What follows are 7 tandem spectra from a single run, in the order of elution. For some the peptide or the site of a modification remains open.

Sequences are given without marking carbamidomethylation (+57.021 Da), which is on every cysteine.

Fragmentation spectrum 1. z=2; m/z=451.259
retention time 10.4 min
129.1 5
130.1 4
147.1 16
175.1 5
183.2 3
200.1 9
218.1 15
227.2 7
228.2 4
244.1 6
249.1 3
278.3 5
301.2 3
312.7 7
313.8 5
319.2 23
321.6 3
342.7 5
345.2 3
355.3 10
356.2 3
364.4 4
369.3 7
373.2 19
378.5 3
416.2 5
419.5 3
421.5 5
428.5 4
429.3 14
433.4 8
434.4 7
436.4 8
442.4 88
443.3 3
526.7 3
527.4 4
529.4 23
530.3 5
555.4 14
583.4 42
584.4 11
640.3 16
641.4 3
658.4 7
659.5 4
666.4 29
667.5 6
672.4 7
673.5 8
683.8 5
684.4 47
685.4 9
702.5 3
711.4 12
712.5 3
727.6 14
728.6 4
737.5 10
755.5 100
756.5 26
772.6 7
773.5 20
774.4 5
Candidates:
1. ENERLLK, 0.85
2. SREPITAK, 0.10
Different peptides fit this precursor.
Backbone bonds with an ion: 3 of 6
Peak identities for the leading candidate:
* 147.1 = y1
* 227.2 = b2-NH3
* 244.1 = b2
* 345.2 = a3
* 355.3 = y3-H2O or b3-H2O
* 373.2 = b3 or y3
* 442.4 = parent-H2O++
* 529.4 = y4 or b4
* 658.4 = y5
* 737.5 = b6-H2O
* 755.5 = b6
* 756.5 = b6 13C
* 772.6 = y6

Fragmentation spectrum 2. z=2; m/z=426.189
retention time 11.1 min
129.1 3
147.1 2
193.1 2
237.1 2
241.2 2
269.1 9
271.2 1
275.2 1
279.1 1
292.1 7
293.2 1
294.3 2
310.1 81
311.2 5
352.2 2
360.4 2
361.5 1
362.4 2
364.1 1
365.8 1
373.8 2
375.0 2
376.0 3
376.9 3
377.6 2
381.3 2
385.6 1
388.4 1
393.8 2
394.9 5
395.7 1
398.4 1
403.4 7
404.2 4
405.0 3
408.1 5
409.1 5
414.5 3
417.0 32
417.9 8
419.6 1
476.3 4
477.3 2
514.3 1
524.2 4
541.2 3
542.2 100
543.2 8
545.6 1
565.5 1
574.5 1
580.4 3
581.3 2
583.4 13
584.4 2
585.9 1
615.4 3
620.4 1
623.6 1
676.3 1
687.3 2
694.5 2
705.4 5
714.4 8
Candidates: no confident match

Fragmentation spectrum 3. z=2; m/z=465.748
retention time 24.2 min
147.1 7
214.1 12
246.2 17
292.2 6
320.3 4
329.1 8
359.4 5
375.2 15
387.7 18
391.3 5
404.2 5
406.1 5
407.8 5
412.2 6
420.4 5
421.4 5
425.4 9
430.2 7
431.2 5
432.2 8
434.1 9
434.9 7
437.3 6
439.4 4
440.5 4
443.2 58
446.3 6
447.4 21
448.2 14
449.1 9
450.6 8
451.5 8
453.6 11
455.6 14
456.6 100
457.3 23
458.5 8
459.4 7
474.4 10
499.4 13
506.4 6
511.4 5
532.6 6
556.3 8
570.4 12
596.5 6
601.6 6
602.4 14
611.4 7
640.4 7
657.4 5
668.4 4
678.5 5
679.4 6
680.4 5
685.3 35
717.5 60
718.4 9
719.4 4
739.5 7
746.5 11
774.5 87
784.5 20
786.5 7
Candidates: not identified

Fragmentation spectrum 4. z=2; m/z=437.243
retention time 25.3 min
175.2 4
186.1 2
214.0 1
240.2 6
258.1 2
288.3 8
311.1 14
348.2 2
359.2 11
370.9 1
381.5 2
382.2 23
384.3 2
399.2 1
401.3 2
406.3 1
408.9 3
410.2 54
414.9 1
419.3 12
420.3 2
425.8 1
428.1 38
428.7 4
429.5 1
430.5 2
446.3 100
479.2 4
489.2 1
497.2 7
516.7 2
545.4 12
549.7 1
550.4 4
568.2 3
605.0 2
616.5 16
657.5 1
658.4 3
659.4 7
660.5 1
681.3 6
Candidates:
1. EQAVSALR, 0.95
Backbone bonds with an ion: 6 of 7
Peak identities:
* 175.2 = y1
* 240.2 = b2-H2O
* 258.1 = b2
* 288.3 = y2
* 311.1 = b3-H2O
* 359.2 = y3
* 410.2 = b4-H2O
* 446.3 = y4
* 497.2 = b5-H2O
* 545.4 = y5
* 568.2 = b6-H2O
* 616.5 = y6
* 681.3 = b7-H2O

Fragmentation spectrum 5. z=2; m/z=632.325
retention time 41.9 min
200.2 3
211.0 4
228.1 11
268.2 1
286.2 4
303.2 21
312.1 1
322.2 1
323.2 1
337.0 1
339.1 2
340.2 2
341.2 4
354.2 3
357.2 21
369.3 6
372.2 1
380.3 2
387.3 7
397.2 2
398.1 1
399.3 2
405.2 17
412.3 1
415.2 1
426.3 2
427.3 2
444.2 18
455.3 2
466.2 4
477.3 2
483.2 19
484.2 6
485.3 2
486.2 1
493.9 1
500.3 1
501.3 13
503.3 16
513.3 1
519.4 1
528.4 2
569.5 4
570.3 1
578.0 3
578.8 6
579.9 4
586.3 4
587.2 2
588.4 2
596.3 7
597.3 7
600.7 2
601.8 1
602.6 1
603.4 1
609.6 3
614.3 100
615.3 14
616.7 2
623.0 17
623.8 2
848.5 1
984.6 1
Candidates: no confident match

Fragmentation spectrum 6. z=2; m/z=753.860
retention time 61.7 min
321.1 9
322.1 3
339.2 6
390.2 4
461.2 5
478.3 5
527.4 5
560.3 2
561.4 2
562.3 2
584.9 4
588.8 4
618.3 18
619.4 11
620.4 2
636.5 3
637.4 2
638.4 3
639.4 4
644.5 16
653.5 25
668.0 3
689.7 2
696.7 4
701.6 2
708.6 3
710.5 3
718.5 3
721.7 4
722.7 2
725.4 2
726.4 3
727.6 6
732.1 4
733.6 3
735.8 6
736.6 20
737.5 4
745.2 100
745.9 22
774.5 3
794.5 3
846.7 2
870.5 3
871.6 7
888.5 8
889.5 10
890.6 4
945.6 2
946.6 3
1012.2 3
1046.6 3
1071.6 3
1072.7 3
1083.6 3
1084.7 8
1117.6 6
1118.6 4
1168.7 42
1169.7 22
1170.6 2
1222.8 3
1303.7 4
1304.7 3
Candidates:
1. SNHPNYSFVAWGK, 0.98
Backbone bonds with an ion: 7 of 12
Peak identities:
* 321.1 = b3-H2O
* 339.2 = b3
* 390.2 = y3
* 461.2 = y4
* 560.3 = y5
* 584.9 = y10++
* 644.5 = y11-H2O++
* 653.5 = y11++
* 745.2 = parent-H2O++
* 794.5 = y7
* 1046.6 = b9
* 1071.6 = y9
* 1072.7 = y9 13C
* 1117.6 = b10
* 1118.6 = b10 13C
* 1168.7 = y10
* 1169.7 = y10 13C

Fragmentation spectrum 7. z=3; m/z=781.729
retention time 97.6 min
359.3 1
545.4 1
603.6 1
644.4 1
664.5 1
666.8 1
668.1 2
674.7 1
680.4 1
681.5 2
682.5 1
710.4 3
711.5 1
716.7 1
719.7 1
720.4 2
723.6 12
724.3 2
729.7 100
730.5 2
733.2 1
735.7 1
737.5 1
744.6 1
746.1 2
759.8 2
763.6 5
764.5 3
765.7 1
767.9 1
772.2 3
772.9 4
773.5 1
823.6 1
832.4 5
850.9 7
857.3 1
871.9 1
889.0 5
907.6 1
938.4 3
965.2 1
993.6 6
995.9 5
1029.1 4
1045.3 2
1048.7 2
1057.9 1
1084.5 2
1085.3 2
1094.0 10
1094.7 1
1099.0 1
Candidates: unidentified

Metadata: The biological material was derived from Bacillus subtilis subsp. subtilis str. 168. Experimental condition: strain: 168 trp+; material: cells; extract: trypsin digest; method: LTQ Orbitrap Elite, CID. The peptides result from digestion with trypsin. Fragmentation type: CID. Fragment m/z values are accurate only to about 0.5.